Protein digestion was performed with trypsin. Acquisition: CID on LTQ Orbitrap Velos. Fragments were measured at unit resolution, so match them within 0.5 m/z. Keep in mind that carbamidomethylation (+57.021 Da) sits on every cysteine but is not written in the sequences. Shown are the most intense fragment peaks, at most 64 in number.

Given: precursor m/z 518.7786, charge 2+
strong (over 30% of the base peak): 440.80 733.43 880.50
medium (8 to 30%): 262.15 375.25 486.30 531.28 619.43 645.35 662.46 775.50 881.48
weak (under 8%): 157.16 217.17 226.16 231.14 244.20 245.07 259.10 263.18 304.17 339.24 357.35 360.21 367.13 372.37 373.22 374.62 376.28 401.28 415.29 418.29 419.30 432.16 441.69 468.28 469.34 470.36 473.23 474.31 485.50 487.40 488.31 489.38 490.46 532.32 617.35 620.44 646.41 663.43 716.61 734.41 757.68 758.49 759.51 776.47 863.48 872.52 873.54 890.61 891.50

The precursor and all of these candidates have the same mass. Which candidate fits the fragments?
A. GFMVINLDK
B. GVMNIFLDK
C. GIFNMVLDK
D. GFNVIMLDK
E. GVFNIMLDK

GVFNIMLDK, listed as E. Match counts for b and y ions: 8 for A, 9 for B, 9 for C, 10 for D and 15 for E.

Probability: 0.99
Fragment assignments: 157.16 = b2 | 244.20 = y2-H2O | 262.15 = y2 | 304.17 = b3 | 375.25 = y3 | 376.28 = y3 isotope | 401.28 = b4-NH3 | 418.29 = b4 | 419.30 = b4 isotope | 440.80 = y7++ | 488.31 = y4-H2O | 490.46 = y8++ | 531.28 = b5 | 532.32 = b5 isotope | 619.43 = y5 | 620.44 = y5 isotope | 645.35 = b6-NH3 | 646.41 = b6-NH3 isotope | 662.46 = b6 | 663.43 = b6 isotope | 733.43 = y6 | 734.41 = y6 isotope | 758.49 = b7-NH3 | 759.51 = b7-NH3 isotope | 775.50 = b7 | 776.47 = b7 isotope | 863.48 = y7-NH3 | 872.52 = b8-H2O | 880.50 = y7 | 881.48 = y7 isotope | 890.61 = b8 | 891.50 = b8 isotope